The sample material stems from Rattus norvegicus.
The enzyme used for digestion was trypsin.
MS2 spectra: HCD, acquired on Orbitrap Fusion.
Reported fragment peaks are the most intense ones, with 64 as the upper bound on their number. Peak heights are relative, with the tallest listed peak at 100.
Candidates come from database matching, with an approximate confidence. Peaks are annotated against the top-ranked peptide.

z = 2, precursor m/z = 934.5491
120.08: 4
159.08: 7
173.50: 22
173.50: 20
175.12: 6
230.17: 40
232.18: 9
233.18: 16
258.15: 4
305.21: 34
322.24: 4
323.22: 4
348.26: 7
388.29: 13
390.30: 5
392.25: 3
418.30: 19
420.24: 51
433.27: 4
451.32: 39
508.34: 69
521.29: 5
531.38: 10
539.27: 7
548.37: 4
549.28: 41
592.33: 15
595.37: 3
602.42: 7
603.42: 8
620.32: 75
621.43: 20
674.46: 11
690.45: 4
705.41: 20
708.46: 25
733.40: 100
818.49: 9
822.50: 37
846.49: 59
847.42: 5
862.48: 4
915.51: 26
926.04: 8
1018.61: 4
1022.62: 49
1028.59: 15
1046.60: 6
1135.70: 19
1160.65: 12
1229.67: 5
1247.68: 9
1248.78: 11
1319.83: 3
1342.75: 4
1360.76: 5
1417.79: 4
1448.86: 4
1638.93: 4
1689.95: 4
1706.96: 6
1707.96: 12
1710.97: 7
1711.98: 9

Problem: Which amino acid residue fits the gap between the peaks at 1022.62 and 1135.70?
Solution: Here the gap is 113.08, a match for leucine or isoleucine (L/I) with its residue mass of 113.08.

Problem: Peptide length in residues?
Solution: 12 residues.

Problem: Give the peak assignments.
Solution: 451.32 y1 +K[TMTpro]; 508.34 y2 +G; 621.43 y3 +L; 708.46 y4 +S; 822.50 y5 +N; 1022.62 y7 +SI; 1135.70 y8 +I; 1248.78 y9 +L; 1319.83 y10 +A; 1448.86 y11 +E; 420.24 b1 +[TMTpro]-D; 549.28 b2 +E; 620.32 b3 +A; 733.40 b4 +L; 846.49 b5 +I; 1046.60 b7 +SI; 1160.65 b8 +N; 1247.68 b9 +S; 1360.76 b10 +L; 1417.79 b11 +G; 690.45 y4-H2O; 915.51 b6-H2O; 1028.59 b7-H2O; 1229.67 b9-H2O; 1342.75 b10-H2O; 392.25 a1; 521.29 a2; 592.33 a3; 705.41 a4; 818.49 a5; 1018.61 a7; 926.04 prec-NH3(2+); 258.15 int. SLG; 305.21 cleaved tag

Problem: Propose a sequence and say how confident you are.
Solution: [TMTpro]-DEALISINSLGK[TMTpro] [0.99]

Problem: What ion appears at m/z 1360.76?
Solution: m/z 1360.76 corresponds to b10, i.e. the first 10 residues (DEALISINSL), charge 1+.

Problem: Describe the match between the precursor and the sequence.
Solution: Computed m/z 934.5529, giving -4.0 ppm error.

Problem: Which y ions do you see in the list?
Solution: y1, y2, y3, y4, y5, y7, y8, y9, y10 and y11.

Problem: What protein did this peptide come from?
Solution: Glucosidase, alpha; neutral C (Ganc, D4A7G5), residues 146 to 157.